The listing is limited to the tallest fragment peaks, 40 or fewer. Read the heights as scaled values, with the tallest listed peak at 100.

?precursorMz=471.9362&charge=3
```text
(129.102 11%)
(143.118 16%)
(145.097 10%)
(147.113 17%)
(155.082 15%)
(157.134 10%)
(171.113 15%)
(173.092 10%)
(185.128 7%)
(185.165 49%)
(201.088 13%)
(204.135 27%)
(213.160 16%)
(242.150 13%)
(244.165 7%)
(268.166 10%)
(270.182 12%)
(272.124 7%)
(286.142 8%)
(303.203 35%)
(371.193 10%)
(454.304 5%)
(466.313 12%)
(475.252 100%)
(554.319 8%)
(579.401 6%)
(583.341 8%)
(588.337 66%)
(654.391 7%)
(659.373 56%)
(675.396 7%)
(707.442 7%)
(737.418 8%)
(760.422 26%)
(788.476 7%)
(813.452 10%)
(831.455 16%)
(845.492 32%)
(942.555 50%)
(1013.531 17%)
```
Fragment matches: 129.10 [y1-H2O], 143.12 [int. LG-CO], 145.10 [int. AT-CO], 147.11 [y1], 155.08 [int. AT-H2O], 157.13 [int. LA-CO], 171.11 [int. LG], 173.09 [int. AT], 185.13 [int. LA], 185.17 [a2], 201.09 [int. AE], 204.14 [y2], 213.16 [b2], 242.15 [int. GLA], 270.18 [b3], 272.12 [int. AEA], 286.14 [int. IGD], 303.20 [y3], 371.19 [int. GLAE], 454.30 [b5], 475.25 [y5], 583.34 [b6], 588.34 [y6], 659.37 [y7], 737.42 [b8-H2O], 760.42 [y8], 813.45 [y9-H2O], 831.46 [y9], 1013.53 [y11-H2O]
Best candidate: VLGLAEATAIGDVGK [0.99]
Molecular formula: C62H108N16O21; Monoisotopic mass: 1412.7875 Da; Precursor error: -0.5 ppm; Matched intensity: 80%; Backbone bonds with an ion: 11 of 14; Neutral mass: 1412.787 Da; Order not fixed by the main ion series: V1-L2, L4-A5, G11-D12

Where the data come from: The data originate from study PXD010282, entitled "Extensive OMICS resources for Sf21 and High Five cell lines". Species in the dataset: Spodoptera frugiperda and Trichoplusia ni. Experimental condition: strain: High Five; material: cells; extract: tryptic peptides, high pH reversed-phase prefractionated; method: MaxQuant Andromeda peak list, HCD FTMS. Digestion protease: trypsin. Note that fragments of known charge are reported as if singly charged.